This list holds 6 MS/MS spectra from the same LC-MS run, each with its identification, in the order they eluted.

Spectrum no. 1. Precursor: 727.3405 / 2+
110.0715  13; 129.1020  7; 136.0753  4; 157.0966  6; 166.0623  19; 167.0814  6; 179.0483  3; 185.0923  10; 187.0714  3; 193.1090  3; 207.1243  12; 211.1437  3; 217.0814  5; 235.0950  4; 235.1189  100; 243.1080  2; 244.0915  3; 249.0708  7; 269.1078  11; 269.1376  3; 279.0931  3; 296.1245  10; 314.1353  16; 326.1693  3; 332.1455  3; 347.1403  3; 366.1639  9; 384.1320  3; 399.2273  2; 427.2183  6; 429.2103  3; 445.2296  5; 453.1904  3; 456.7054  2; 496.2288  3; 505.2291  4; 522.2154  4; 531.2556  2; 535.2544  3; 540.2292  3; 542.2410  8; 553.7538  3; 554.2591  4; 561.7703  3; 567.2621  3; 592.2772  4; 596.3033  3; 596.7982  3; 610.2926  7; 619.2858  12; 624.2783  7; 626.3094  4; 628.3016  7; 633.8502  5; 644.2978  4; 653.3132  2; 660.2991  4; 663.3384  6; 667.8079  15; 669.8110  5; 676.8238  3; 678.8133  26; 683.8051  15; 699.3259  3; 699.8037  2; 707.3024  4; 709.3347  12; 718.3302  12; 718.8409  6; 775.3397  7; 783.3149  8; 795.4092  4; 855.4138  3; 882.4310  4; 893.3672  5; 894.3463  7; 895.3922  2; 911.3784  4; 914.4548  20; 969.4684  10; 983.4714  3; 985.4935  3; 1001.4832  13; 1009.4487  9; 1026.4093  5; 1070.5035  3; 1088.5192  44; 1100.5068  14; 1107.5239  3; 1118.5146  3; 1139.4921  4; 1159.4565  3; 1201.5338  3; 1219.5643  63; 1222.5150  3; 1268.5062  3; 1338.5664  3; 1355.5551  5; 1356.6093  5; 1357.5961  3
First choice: PHMSSPTRDPLDT
Confidence: 0.99
Other possibilities: none
Chemical formula: C60H96N18O22S
Observed mass: 1452.666 Da
Order not fixed by the main ion series: P6-D9
Fragment annotation: 235.10 is y(2), 445.23 is y(4), 914.45 is y(8), 1001.48 is y(9), 1088.52 is y(10), 1219.56 is y(11), 1356.61 is y(12), 678.81 is y(12)++, 235.12 is b(2), 366.16 is b(3), 453.19 is b(4), 540.23 is b(5), 1009.45 is b(9), 505.23 is b(9)++, 553.75 is b(10)++, 610.29 is b(11)++, 667.81 is b(12)++, 217.08 is y(2)-H2O, 427.22 is y(4)-H2O, 542.24 is y(5)-H2O, 699.33 is y(6)-NH3, 983.47 is y(9)-H2O, 1070.50 is y(10)-H2O, 1201.53 is y(11)-H2O, 669.81 is y(12)-H2O++, 522.22 is b(5)-H2O, 496.23 is b(9)-H2O++, 207.12 is a(2), 718.33 is precursor-H2O++, 211.14 is internal PL, 269.11 is internal HM, 326.17 is internal DPL, 110.07 is Imm-H, 554.26 is b(10)++ M+1
Likely co-fragmented peptide: PSELDQGKYDADD, 2+, precursor 726.81. Ions: 185.09 is b(2), 249.07 is y(2), 314.14 is b(3), 783.31 is y(7), 855.41 is b(8), 1355.56 is y(12)

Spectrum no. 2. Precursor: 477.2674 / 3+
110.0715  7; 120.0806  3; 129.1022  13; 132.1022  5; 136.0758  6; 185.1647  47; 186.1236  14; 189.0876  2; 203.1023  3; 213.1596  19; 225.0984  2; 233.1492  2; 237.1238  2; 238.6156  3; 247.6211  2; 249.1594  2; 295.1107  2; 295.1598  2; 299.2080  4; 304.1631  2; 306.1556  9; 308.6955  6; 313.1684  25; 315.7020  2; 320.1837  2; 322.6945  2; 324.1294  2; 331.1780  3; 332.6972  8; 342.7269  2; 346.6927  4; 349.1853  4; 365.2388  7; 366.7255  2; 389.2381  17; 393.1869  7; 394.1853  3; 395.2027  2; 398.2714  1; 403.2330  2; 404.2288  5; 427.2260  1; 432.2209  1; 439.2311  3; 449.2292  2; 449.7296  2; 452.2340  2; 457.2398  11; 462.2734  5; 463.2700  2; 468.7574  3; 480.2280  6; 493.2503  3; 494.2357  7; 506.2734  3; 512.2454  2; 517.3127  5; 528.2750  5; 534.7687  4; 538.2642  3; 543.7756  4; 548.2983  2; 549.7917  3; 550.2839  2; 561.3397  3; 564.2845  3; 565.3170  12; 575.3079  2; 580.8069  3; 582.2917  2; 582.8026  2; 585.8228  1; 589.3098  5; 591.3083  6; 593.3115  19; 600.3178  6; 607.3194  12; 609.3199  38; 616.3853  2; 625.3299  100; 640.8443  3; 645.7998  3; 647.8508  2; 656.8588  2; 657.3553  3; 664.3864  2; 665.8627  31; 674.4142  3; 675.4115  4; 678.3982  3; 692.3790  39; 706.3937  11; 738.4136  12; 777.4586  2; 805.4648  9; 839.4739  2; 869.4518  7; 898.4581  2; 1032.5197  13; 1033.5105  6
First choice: VLGKYMLPAHSTL
Confidence: 0.99
Other possibilities: none
Chemical formula: C66H108N16O17S
Observed mass: 1428.780 Da
Order not fixed by the main ion series: none
Fragment annotation: 132.10 is y(1), 233.15 is y(2), 320.18 is y(3), 457.24 is y(4), 528.28 is y(5), 625.33 is y(6), 313.17 is y(6)++, 738.41 is y(7), 869.45 is y(8), 1032.52 is y(9), 580.81 is y(10)++, 609.32 is y(11)++, 665.86 is y(12)++, 213.16 is b(2), 398.27 is b(4), 561.34 is b(5), 692.38 is b(6), 346.69 is b(6)++, 805.46 is b(7), 403.23 is b(7)++, 439.23 is y(4)-H2O, 607.32 is y(6)-H2O, 304.16 is y(6)-H2O++, 600.32 is y(11)-H2O++, 656.86 is y(12)-H2O++, 657.36 is y(12)-NH3++, 640.84 is b(12)-H2O++, 185.16 is a(2), 664.39 is a(6), 186.12 is internal GK, 189.09 is internal ST, 225.10 is internal HS, 295.11 is internal YM, 299.21 is internal LGK, 306.16 is internal PAH, 349.19 is internal GKY, 393.19 is internal PAHS, 462.27 is internal LGKY, 480.23 is internal GKYM, 494.24 is internal PAHST, 110.07 is Imm-H, 136.08 is Imm-Y

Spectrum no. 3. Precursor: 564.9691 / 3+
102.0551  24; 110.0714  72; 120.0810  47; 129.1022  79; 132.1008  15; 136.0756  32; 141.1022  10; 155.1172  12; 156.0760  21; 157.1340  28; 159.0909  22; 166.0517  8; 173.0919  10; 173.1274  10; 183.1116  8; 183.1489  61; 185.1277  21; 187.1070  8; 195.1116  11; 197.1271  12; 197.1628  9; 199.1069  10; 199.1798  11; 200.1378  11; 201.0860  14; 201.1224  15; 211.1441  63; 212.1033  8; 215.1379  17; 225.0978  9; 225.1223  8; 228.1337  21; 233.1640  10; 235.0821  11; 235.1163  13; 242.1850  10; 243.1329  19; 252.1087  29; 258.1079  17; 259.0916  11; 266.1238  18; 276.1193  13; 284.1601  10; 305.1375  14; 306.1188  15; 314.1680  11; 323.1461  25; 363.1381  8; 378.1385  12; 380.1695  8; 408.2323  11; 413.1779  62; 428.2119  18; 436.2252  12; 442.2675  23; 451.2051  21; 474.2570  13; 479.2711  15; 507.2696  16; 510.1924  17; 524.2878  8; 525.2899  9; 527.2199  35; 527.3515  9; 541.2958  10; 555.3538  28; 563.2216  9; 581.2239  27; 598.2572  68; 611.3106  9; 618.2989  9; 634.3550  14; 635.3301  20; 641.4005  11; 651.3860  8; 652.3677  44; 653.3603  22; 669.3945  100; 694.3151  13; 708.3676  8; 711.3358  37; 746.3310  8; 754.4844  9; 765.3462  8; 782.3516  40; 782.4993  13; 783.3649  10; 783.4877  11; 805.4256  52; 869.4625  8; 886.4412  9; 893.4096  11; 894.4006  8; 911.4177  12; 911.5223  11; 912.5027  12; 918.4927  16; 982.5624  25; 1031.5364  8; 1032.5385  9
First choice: KIAELNLEALANHQE
Confidence: 0.99
Other possibilities: none
Chemical formula: C73H121N21O25
Observed mass: 1691.885 Da
Order not fixed by the main ion series: K1-I2, A3-E4, Q14-E15
Fragment annotation: 276.12 is y(2), 413.18 is y(3), 527.22 is y(4), 598.26 is y(5), 711.34 is y(6), 911.42 is y(8), 242.19 is b(2), 442.27 is b(4), 555.35 is b(5), 669.39 is b(6), 911.52 is b(8), 982.56 is b(9), 258.11 is y(2)-H2O, 259.09 is y(2)-NH3, 510.19 is y(4)-NH3, 581.22 is y(5)-NH3, 694.32 is y(6)-NH3, 765.35 is y(7)-NH3, 893.41 is y(8)-H2O, 894.40 is y(8)-NH3, 651.39 is b(6)-H2O, 652.37 is b(6)-NH3, 527.35 is a(5), 641.40 is a(6), 323.15 is internal ANH, 380.17 is internal NHQ, 428.21 is internal AELN, 451.21 is internal ANHQ, 102.06 is Imm-E, 110.07 is Imm-H

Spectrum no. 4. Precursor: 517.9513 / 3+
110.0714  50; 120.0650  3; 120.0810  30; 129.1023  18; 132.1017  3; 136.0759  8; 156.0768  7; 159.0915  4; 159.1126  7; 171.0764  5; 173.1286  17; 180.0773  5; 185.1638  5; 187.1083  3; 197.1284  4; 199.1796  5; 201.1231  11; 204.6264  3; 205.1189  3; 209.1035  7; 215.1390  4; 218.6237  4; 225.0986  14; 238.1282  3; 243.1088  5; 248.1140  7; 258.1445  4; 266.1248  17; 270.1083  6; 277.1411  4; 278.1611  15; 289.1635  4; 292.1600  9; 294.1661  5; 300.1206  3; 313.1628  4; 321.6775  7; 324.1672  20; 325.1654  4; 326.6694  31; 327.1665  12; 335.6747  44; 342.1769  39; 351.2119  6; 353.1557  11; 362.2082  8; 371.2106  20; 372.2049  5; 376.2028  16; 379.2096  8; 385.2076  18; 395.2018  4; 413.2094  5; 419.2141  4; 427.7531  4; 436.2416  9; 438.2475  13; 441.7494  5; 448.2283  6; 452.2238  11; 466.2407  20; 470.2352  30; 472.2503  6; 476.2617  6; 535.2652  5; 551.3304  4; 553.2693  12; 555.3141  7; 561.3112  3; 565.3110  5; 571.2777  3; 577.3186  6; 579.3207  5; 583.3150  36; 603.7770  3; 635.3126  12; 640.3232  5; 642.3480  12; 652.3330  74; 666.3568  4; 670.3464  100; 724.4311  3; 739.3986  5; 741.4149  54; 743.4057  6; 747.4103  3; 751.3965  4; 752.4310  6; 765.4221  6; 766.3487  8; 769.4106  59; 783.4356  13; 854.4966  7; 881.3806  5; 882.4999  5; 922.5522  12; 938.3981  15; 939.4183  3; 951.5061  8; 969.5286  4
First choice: HRAAFSVLSLGAHSV
Confidence: 0.99
Other possibilities: none
Chemical formula: C69H110N22O19
Observed mass: 1550.832 Da
Order not fixed by the main ion series: H1-R2, S14-V15
Fragment annotation: 205.12 is y(2), 342.18 is y(3), 413.21 is y(4), 470.24 is y(5), 783.44 is y(8), 294.17 is b(2), 436.24 is b(4), 218.62 is b(4)++, 583.32 is b(5), 292.16 is b(5)++, 670.35 is b(6), 335.67 is b(6)++, 769.41 is b(7), 385.21 is b(7)++, 882.50 is b(8), 441.75 is b(8)++, 969.53 is b(9), 187.11 is y(2)-H2O, 324.17 is y(3)-H2O, 395.20 is y(4)-H2O, 452.22 is y(5)-H2O, 565.31 is y(6)-H2O, 765.42 is y(8)-H2O, 277.14 is b(2)-NH3, 419.21 is b(4)-NH3, 652.33 is b(6)-H2O, 326.67 is b(6)-H2O++, 327.17 is b(6)-NH3++, 751.40 is b(7)-H2O, 376.20 is b(7)-H2O++, 951.51 is b(9)-H2O, 476.26 is b(9)-H2O++, 561.31 is b(11)-H2O++, 555.31 is a(5), 642.35 is a(6), 741.41 is a(7), 854.50 is a(8), 173.13 is internal LS-CO, 201.12 is internal LS, 209.10 is internal AH, 225.10 is internal HS, 258.14 is internal SLG, 266.12 is internal GAH, 353.16 is internal GAHS, 379.21 is internal LGAH, 110.07 is Imm-H, 120.08 is Imm-F

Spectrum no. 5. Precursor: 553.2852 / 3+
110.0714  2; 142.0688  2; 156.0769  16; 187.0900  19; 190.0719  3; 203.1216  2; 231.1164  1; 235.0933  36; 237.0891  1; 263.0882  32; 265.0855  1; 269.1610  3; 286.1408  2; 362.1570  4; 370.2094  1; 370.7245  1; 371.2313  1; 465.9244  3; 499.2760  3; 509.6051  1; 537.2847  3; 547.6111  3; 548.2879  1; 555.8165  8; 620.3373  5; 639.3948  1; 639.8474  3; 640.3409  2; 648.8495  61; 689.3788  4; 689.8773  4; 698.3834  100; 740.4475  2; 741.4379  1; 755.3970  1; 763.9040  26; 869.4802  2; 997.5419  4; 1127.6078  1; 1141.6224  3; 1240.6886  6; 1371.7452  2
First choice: MMVGEIQETRLTLH
Confidence: 0.99
Other possibilities: none
Chemical formula: C70H120N20O22S2
Observed mass: 1656.834 Da
Order not fixed by the main ion series: R10-L11
Fragment annotation: 156.08 is y(1), 269.16 is y(2), 370.21 is y(3), 639.39 is y(5), 740.45 is y(6), 370.72 is y(6)++, 869.48 is y(7), 997.54 is y(8), 499.28 is y(8)++, 555.82 is y(9)++, 620.34 is y(10)++, 648.85 is y(11)++, 698.38 is y(12)++, 465.92 is y(12)+++, 763.90 is y(13)++, 509.61 is y(13)+++, 263.09 is b(2), 362.16 is b(3), 639.85 is y(11)-H2O++, 640.34 is y(11)-NH3++, 689.38 is y(12)-H2O++, 689.88 is y(12)-NH3++, 755.40 is y(13)-NH3++, 235.09 is a(2), 547.61 is precursor-NH3+++, 203.12 is internal MV-CO, 231.12 is internal MV, 286.14 is internal VGE, 110.07 is Imm-H

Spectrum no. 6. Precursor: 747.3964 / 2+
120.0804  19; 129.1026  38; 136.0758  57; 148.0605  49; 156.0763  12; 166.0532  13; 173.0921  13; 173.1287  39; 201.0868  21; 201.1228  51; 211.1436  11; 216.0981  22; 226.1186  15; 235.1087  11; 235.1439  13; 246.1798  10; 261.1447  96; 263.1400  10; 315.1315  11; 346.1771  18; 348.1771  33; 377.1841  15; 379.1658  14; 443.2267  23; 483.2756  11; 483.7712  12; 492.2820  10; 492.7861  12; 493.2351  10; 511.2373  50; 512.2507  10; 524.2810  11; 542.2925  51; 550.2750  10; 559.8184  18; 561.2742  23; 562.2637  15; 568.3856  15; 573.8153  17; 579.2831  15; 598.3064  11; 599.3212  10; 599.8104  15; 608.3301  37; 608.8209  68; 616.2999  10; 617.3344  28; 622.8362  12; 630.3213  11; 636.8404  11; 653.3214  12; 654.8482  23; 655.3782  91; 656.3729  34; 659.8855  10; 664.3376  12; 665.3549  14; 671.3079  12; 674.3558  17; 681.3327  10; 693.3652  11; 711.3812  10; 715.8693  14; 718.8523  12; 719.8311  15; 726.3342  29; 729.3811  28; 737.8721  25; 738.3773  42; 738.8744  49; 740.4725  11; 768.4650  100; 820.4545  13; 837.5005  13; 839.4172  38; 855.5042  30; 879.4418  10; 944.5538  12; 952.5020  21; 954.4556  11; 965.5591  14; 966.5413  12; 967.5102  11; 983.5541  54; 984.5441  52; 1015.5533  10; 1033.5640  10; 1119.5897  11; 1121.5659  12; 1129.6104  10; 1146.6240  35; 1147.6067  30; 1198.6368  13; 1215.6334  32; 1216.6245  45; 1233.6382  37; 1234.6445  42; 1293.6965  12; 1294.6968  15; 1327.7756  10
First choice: AENKVLLSQYSLE
Confidence: 0.99
Other possibilities: none
Chemical formula: C66H108N16O23
Observed mass: 1492.778 Da
Order not fixed by the main ion series: A1-E2
Fragment annotation: 148.06 is y(1), 261.14 is y(2), 348.18 is y(3), 511.24 is y(4), 726.33 is y(6), 839.42 is y(7), 952.50 is y(8), 1293.70 is y(11), 201.09 is b(2), 315.13 is b(3), 443.23 is b(4), 542.29 is b(5), 655.38 is b(6), 768.47 is b(7), 855.50 is b(8), 983.55 is b(9), 492.28 is b(9)++, 1146.62 is b(10), 573.82 is b(10)++, 1233.64 is b(11), 617.33 is b(11)++, 493.24 is y(4)-H2O, 1033.56 is y(9)-H2O, 524.28 is b(5)-H2O, 965.56 is b(9)-H2O, 966.54 is b(9)-NH3, 483.28 is b(9)-H2O++, 483.77 is b(9)-NH3++, 1129.61 is b(10)-NH3, 1215.63 is b(11)-H2O, 1216.62 is b(11)-NH3, 608.33 is b(11)-H2O++, 608.82 is b(11)-NH3++, 665.35 is b(12)-NH3++, 173.09 is a(2), 740.47 is a(7), 738.87 is precursor-NH3++, 173.13 is internal LS-CO, 201.12 is internal LS, 216.10 is internal SQ, 136.08 is Imm-Y, 1234.64 is b(11) M+1, 1294.70 is y(11) M+1

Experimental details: Sample conditions: run type: standard. Fragmentation mode: HCD. Sample: chemically synthesised peptides.